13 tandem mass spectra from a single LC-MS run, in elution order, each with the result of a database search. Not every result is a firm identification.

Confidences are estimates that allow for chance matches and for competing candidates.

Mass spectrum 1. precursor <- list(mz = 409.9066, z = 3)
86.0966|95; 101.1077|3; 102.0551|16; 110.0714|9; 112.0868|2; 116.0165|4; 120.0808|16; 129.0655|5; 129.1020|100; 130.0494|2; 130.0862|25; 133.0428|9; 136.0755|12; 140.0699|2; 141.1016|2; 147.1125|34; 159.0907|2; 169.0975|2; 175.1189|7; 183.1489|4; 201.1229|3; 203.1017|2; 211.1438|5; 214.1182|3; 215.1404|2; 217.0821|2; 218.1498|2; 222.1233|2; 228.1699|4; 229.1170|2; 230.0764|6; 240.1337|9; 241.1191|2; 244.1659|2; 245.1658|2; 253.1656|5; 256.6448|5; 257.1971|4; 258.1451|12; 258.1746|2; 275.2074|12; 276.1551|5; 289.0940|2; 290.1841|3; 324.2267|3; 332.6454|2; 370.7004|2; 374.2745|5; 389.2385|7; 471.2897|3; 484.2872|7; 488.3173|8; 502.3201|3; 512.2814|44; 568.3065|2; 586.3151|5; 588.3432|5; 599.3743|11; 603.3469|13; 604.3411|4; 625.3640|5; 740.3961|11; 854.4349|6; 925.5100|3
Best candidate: [Acetyl]-LRAEIDNVKK [55%]
Fragment assignments: y1-H2O = 129.1020, immonium L/I = 86.0966, b4 = 512.2814, y1 = 147.1125, y1-NH3 = 130.0862, immonium E = 102.0551, y5 = 603.3469, y2 = 275.2074, b6 = 740.3961, y4 = 488.3173, a4 = 484.2872, internal-DN = 230.0764, b7 = 854.4349, b4(2+) = 256.6448, y3 = 374.2745, b5 = 625.3640, y5-NH3 = 586.3151, internal-VK = 228.1699, y2-H2O = 257.1971, internal-NV = 214.1182, y4-NH3 = 471.2897, immonium K = 101.1077, internal-ID-CO = 201.1229, internal-ID = 229.1170, immonium R-NH3 = 112.0868, b6(2+) = 370.7004

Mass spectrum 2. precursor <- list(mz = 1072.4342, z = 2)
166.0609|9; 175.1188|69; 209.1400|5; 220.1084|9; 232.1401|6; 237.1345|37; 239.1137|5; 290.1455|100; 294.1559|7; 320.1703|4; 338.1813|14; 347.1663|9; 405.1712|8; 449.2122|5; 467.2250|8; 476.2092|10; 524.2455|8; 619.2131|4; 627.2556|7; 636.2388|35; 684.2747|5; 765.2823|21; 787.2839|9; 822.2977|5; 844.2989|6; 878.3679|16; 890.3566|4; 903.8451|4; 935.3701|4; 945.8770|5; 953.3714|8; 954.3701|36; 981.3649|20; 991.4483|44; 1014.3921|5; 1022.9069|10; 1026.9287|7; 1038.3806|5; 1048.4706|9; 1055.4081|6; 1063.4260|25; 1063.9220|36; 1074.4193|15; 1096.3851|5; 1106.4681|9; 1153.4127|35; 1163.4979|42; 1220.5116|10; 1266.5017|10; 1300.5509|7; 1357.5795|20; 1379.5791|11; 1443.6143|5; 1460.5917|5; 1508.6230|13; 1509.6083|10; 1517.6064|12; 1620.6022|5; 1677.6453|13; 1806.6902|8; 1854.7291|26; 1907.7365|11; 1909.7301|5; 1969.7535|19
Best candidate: VHTEC[Carbamidomethyl]C[Carbamidomethyl]H[Carbamidomethyl]GDLLEC[Carbamidomethyl]ADDR [75%]
Fragment assignments: y2 = 290.1455, y1 = 175.1188, y8 = 991.4483, y10 = 1163.4979, b2 = 237.1345, prec-NH3(2+) = 1063.9220, y15(2+) = 954.3701, y5 = 636.2388, b9 = 1153.4127, b15 = 1854.7291, prec-H2O(2+) = 1063.4260, y6 = 765.2823, b7 = 981.3649, y11 = 1357.5795, b16 = 1969.7535, y7 = 878.3679, b3 = 338.1813, b12 = 1508.6230, y13 = 1677.6453, y12 = 1517.6064, b11 = 1379.5791, y15 = 1907.7365, y16(2+) = 1022.9069, b10 = 1266.5017, y4 = 476.2092, b6 = 787.2839, y9 = 1106.4681, b4 = 467.2250, y3 = 405.1712, a7 = 953.3714, y14 = 1806.6902, b5 = 627.2556, y16-NH3(2+) = 1014.3921, b4-H2O = 449.2122, b8 = 1038.3806, a2 = 209.1400, internal-HT = 239.1137, b3-H2O = 320.1703, y14(2+) = 903.8451, y5-NH3 = 619.2131

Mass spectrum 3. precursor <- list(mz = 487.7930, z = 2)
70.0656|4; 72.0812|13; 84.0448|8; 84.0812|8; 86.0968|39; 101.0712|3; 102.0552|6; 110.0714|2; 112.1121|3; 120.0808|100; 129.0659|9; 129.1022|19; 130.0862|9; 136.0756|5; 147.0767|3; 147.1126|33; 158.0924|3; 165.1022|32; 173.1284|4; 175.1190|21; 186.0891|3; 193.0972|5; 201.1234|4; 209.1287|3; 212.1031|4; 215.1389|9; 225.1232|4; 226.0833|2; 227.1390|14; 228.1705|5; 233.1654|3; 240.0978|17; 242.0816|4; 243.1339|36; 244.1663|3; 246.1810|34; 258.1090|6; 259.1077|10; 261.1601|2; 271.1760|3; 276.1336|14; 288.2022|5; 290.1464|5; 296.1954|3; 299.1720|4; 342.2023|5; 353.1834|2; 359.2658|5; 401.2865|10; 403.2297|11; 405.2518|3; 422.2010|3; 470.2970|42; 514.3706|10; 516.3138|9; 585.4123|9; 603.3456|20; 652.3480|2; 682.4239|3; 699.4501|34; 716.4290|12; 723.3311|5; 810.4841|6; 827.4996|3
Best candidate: no reliable match

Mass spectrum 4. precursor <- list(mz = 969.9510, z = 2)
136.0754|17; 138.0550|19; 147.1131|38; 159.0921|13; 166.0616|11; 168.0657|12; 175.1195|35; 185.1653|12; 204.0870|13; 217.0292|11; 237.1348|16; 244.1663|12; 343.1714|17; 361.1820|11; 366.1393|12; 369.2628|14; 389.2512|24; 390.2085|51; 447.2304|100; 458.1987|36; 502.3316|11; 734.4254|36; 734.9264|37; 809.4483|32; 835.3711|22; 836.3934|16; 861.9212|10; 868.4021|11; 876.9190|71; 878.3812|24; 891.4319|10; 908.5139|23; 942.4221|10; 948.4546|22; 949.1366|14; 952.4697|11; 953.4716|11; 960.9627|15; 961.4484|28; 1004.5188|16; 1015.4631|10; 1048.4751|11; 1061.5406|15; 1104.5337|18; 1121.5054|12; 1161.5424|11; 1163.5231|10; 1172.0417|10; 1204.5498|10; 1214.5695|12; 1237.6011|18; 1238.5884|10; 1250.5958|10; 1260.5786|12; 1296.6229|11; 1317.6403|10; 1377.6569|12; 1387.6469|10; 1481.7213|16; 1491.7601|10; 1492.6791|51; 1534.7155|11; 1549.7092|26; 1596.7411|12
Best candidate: ADRDQYELLC[Carbamidomethyl]LD[Carbamidomethyl]NTR [60%]
Fragment assignments: y13(2+) = 876.9190, y3 = 390.2085, b4 = 458.1987, y1 = 175.1195, prec-NH3(2+) = 961.4484, b12 = 1549.7092, b7 = 878.3812, y6 = 835.3711, y7 = 948.4546, b9 = 1104.5337, immonium Y = 136.0754, b3 = 343.1714, y11 = 1481.7213, y8 = 1061.5406, prec-H2O(2+) = 960.9627, y12 = 1596.7411, b11 = 1377.6569, y13-NH3(2+) = 868.4021

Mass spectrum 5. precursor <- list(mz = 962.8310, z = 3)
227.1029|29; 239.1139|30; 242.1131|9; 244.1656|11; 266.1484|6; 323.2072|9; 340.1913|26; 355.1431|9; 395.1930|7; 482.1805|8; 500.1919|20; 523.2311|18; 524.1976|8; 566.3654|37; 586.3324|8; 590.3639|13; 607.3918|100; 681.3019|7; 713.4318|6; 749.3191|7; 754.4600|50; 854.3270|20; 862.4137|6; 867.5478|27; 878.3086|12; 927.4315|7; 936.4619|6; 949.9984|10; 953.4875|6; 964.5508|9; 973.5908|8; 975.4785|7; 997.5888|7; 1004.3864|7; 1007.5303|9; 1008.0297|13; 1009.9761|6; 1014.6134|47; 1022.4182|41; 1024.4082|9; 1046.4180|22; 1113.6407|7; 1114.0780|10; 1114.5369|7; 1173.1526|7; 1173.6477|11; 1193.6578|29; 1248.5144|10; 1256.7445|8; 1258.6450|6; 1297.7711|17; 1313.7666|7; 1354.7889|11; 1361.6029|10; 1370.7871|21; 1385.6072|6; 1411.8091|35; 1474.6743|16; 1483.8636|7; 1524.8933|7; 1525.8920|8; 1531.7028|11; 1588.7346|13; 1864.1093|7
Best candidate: unknown

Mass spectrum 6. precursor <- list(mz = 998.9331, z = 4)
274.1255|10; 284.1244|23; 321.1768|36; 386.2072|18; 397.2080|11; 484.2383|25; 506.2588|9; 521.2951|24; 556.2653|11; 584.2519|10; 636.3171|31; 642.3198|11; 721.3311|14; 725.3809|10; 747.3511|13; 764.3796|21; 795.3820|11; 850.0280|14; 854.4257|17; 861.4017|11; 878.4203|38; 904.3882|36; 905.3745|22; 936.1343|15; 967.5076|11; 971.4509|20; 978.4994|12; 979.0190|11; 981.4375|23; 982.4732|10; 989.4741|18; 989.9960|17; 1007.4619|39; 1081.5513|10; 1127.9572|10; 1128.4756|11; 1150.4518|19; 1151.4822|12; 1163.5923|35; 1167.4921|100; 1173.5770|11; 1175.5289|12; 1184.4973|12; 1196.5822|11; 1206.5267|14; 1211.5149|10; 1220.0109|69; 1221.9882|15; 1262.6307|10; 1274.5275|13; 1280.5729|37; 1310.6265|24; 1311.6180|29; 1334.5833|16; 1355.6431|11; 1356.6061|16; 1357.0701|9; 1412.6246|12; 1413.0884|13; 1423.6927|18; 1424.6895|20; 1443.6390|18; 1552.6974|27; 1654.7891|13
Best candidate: none found

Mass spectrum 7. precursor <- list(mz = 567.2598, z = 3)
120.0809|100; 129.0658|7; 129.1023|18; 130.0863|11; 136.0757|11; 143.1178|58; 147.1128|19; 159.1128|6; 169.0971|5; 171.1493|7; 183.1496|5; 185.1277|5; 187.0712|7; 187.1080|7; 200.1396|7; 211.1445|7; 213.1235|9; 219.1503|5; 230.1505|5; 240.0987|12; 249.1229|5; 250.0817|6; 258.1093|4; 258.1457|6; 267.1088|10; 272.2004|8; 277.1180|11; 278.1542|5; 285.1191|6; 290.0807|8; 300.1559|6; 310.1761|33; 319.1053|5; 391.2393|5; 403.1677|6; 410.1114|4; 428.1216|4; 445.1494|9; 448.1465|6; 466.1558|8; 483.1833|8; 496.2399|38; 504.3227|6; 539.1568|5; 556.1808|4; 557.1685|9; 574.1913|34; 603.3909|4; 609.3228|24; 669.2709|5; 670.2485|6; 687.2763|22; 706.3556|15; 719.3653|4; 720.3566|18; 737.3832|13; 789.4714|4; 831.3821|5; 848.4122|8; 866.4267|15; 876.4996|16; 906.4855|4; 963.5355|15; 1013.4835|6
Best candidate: [Acetyl]-QNC[Carbamidomethyl]ELFEQLGEYK [75%]
Fragment assignments: immonium F = 120.0809, y4 = 496.2399, b4 = 574.1913, y2 = 310.1761, y5 = 609.3228, b5 = 687.2763, y1 = 147.1128, y1-H2O = 129.1023, y6-NH3 = 720.3566, y7 = 866.4267, y6 = 737.3832, internal-EQ-H2O = 240.0987, internal-FE = 277.1180, immonium Y = 136.0757, y1-NH3 = 130.0863, b2-H2O = 267.1088, b4-NH3 = 557.1685, b3 = 445.1494, y7-H2O = 848.4122, internal-C[Carbamidomethyl]E = 290.0807, internal-GE = 187.0712, b5-NH3 = 670.2485, internal-LGE = 300.1559, b2 = 285.1191, internal-C[Carbamidomethyl]EL = 403.1677, internal-FE-CO = 249.1229, b5-H2O = 669.2709, y6-H2O = 719.3653, b3-NH3 = 428.1216, internal-EQ = 258.1093, b4-H2O = 556.1808

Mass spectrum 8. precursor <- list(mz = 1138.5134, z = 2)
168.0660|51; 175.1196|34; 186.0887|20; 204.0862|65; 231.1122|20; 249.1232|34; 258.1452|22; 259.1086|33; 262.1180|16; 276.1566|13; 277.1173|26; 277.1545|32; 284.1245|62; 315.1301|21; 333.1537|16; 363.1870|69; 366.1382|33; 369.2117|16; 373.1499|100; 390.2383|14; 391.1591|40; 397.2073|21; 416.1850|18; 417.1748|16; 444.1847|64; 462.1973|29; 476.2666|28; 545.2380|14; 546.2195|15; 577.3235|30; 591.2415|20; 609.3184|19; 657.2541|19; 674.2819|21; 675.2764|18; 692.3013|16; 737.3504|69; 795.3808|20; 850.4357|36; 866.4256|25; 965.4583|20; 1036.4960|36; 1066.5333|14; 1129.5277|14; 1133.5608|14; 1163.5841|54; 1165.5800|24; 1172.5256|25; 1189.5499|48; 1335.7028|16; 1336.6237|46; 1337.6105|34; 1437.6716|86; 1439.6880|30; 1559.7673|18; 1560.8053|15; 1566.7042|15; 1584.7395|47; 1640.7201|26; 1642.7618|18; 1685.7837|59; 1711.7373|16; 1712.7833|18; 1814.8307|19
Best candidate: EFNAETFTFH[Oxidation]ADIC[Carbamidomethyl]TLSEK [90%]
Fragment assignments: b3-H2O = 373.1499, y12 = 1437.6716, y6 = 737.3504, y3 = 363.1870, b4-H2O = 444.1847, y14 = 1685.7837, y10 = 1189.5499, y13 = 1584.7395, y11 = 1336.6237, b3 = 391.1591, y9 = 1036.4960, y7 = 850.4357, a2 = 249.1232, b2-H2O = 259.1086, y5 = 577.3235, b4 = 462.1973, y4 = 476.2666, b2 = 277.1173, y10-NH3 = 1172.5256, y2-H2O = 258.1452, b6-H2O = 674.2819, internal-NAE = 315.1301, internal-NA = 186.0887, b5 = 591.2415, y8 = 965.4583, y15 = 1814.8307, internal-FNA = 333.1537, internal-FN = 262.1180, y13-H2O = 1566.7042, y2 = 276.1566

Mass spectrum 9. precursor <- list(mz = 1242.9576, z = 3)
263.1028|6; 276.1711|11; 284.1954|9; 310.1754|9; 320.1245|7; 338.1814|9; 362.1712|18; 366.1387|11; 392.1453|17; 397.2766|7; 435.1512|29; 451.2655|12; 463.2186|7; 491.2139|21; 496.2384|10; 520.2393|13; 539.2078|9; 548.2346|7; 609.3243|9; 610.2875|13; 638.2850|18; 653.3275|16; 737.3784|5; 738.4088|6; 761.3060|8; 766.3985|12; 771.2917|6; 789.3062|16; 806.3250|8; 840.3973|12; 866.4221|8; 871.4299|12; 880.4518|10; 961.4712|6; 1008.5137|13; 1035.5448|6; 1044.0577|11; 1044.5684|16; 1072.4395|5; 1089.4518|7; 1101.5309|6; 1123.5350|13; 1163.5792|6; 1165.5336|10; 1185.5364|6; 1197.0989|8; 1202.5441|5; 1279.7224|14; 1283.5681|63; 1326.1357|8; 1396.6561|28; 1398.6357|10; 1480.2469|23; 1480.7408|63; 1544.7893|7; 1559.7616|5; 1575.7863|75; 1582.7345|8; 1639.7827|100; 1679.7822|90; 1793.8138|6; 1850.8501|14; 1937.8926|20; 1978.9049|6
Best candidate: VFDEFK[Carbamyl]PLVEEPQNLIKQNC[Carbamidomethyl]ELFEQLGEYK [20%]; or VFDEFKPLVEEPQNLIK[Carbamyl]QNC[Carbamidomethyl]ELFEQLGEYK [10%]
Too few site-determining ions to place the modification firmly.
Fragment assignments, assuming the first: b4 = 491.2139, b3 = 362.1712, b5 = 638.2850, a5 = 610.2875, y11-NH3 = 1398.6357, y4 = 496.2384, y2 = 310.1754, y5 = 609.3243, y7 = 866.4221, a4 = 463.2186, b17(2+) = 1035.5448, b25(2+) = 1559.7616, y6 = 737.3784

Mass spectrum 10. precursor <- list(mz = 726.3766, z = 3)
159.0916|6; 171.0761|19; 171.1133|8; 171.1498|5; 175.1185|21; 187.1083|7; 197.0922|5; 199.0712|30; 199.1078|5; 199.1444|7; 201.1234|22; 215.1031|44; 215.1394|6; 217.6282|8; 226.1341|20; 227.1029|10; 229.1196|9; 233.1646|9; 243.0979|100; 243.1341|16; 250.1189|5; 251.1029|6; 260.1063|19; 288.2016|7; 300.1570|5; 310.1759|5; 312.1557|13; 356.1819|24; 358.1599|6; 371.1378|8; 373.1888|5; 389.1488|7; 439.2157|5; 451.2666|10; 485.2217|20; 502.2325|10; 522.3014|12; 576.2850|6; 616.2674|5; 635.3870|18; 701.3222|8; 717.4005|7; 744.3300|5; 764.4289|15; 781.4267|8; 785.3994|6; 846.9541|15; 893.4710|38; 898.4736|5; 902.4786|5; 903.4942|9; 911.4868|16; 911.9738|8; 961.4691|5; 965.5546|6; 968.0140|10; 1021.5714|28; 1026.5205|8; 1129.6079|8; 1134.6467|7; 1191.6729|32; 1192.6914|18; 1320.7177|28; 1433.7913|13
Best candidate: [Delta:H(2)C(2)]-TDLEMQIEGLKEELAYLR [85%]
Fragment assignments: b2 = 243.0979, a2 = 215.1031, y7 = 893.4710, y10 = 1191.6729, y11 = 1320.7177, y8 = 1021.5714, b3 = 356.1819, internal-DL-CO = 201.1234, y1 = 175.1185, y3(2+) = 226.1341, b4 = 485.2217, internal-MQ = 260.1063, y5 = 635.3870, internal-LE = 243.1341, y15(2+) = 911.4868, y14(2+) = 846.9541, y6 = 764.4289, y12 = 1433.7913, y4 = 522.3014, internal-LEMQ = 502.2325, y3 = 451.2666, y16(2+) = 968.0140, internal-DL = 229.1196, internal-GL = 171.1133, y13(2+) = 781.4267, internal-EMQ-H2O = 371.1378, internal-EMQ = 389.1488, y2 = 288.2016, y12(2+) = 717.4005, y9 = 1134.6467, internal-DLE = 358.1599, internal-LE-CO = 215.1394, b5 = 616.2674, b6 = 744.3300, internal-MQI = 373.1888, y15-H2O(2+) = 902.4786, internal-IEG = 300.1570

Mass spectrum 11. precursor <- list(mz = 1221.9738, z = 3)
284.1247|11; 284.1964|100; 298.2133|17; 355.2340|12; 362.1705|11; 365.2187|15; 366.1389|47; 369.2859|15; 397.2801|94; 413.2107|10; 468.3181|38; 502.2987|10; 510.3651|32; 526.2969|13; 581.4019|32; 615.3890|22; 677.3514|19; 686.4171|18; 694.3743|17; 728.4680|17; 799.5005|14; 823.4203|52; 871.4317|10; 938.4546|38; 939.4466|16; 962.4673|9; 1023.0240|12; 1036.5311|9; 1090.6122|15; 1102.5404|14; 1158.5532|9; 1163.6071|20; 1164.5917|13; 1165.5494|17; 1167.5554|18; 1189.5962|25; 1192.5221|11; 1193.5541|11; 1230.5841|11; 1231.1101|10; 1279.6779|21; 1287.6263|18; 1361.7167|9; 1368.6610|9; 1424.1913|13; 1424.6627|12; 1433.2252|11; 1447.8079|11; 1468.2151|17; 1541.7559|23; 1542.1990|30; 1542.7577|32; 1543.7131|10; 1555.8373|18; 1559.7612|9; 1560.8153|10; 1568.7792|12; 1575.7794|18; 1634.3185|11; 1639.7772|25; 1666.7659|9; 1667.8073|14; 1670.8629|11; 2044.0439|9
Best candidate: ALVLIAFAQYLQQC[Carbamidomethyl]PFEDHVK[Carbamyl]LVNEVTEFAK [30%]
Fragment assignments: b3 = 284.1964, b4 = 397.2801, y7 = 823.4203, b6 = 581.4019, b5 = 510.3651, b20-H2O(2+) = 1163.6071, y6-NH3 = 677.3514, y21(2+) = 1287.6263, y6 = 694.3743, b7 = 728.4680, internal-LIA = 298.2133, y3 = 365.2187, a4 = 369.2859, b10 = 1090.6122, b8 = 799.5005, y23-H2O(2+) = 1424.1913, y17(2+) = 1023.0240, y23-NH3(2+) = 1424.6627, y26-H2O(2+) = 1568.7792, y27(2+) = 1634.3185, y23(2+) = 1433.2252, y20(2+) = 1231.1101, y9 = 1036.5311, y19-NH3(2+) = 1158.5532

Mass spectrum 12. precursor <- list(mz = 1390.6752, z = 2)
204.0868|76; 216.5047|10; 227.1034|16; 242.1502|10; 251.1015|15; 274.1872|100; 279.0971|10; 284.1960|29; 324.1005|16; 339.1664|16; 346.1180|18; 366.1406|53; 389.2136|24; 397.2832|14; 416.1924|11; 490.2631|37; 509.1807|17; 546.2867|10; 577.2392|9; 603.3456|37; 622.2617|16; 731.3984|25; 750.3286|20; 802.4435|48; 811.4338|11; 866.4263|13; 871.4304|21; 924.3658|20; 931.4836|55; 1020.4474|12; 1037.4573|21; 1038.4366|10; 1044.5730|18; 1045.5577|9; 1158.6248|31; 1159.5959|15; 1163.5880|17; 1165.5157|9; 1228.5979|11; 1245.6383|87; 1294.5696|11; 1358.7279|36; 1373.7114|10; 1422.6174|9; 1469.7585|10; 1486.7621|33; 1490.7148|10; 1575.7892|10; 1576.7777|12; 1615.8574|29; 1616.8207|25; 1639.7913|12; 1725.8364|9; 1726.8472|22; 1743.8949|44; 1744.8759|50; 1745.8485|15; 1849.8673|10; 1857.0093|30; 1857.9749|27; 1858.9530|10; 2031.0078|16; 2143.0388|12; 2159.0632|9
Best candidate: no reliable match

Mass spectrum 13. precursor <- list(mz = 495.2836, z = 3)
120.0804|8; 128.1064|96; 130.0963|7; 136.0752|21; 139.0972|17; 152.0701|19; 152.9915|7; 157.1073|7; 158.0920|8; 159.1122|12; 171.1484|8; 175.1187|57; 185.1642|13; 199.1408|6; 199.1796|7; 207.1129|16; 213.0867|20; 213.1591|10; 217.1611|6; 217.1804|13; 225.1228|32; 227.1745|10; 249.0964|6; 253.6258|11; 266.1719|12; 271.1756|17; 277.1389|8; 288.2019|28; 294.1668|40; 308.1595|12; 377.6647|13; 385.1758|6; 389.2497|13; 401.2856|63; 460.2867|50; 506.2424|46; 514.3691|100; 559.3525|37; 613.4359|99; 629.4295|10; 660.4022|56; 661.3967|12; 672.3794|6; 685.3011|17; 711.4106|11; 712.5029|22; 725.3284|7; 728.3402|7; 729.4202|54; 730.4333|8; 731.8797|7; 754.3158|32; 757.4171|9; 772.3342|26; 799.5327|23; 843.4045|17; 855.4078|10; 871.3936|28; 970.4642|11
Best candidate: no peptide assigned

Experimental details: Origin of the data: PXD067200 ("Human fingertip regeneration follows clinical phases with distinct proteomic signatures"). This sample is of Homo sapiens origin. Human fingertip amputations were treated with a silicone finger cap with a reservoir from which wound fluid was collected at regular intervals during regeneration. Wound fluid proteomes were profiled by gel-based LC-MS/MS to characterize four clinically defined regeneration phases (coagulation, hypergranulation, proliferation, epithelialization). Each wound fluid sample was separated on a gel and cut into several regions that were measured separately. Sample details: material: wound fluid; clinical group: fingertip amputation wound; treatment: silicone finger cap. The digestion used trypsin. MS/MS acquired on Q Exactive HF.